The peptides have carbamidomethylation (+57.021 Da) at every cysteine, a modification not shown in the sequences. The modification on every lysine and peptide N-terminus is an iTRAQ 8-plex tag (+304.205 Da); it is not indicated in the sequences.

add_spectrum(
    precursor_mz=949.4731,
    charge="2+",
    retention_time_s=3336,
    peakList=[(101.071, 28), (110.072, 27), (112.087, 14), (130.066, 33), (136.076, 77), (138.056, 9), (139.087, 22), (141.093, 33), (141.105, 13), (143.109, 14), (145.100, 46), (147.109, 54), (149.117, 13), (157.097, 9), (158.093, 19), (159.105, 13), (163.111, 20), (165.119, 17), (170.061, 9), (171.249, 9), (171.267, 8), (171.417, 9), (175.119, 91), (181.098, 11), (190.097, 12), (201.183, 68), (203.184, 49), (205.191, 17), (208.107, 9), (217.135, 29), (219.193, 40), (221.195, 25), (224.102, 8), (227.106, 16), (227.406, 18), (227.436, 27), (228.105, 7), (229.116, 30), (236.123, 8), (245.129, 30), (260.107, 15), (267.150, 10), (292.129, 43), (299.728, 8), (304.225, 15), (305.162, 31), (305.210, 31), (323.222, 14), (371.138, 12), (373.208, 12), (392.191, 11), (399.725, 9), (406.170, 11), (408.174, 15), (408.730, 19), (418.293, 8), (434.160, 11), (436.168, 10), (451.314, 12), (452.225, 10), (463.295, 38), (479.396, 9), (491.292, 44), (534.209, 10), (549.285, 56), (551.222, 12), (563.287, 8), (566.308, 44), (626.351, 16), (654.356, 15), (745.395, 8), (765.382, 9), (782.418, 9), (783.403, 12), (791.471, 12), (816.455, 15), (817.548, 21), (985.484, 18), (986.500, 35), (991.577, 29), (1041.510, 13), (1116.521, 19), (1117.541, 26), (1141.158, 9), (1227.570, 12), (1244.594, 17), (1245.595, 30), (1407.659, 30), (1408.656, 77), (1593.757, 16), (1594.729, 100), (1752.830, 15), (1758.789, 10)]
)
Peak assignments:
175.12 → y1+
566.31 → y4+
985.48 → y8+
1116.52 → y9+
1244.59 → y10+
1407.66 → y11+
491.29 → b1+
654.36 → b2+
782.42 → b3+
1041.51 → b6+
158.09 → y1-NH3+
305.16 → y2-NH3+
452.23 → y3-NH3+
549.29 → y4-NH3+
1227.57 → y10-NH3+
765.38 → b3-NH3+
463.30 → a1+
626.35 → a2+
260.11 → int MGA
292.13 → int GAY
101.07 → Q immonium
112.09 → R-NH3 immonium
136.08 → Y immonium
305.21 → whole tag
Putative IDs: {"WYQMGAYQPFFR": "99%"}
Modified residues: only the fixed ones; Elemental formula: C85[13C]7H124N21[15N]O20S; Calculated mass: 1896.9288 Da; Mass error: +1.5 ppm; Matched intensity: 33%; Cleavages seen: 7 of 11; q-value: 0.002; Observed mass: 1896.932 Da; Order taken from the database: G5-A6, Y7-Q8, P9-F11

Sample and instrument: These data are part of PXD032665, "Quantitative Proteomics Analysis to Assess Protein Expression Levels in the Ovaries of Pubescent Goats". Source species: Capra hircus. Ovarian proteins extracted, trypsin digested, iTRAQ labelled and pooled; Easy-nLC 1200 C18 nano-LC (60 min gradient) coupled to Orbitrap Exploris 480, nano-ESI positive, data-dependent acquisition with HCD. Sample details: strain: Anhui white goat; material: ovary; itraq mix: prepubertal and pubertal ovaries. Digestion: trypsin.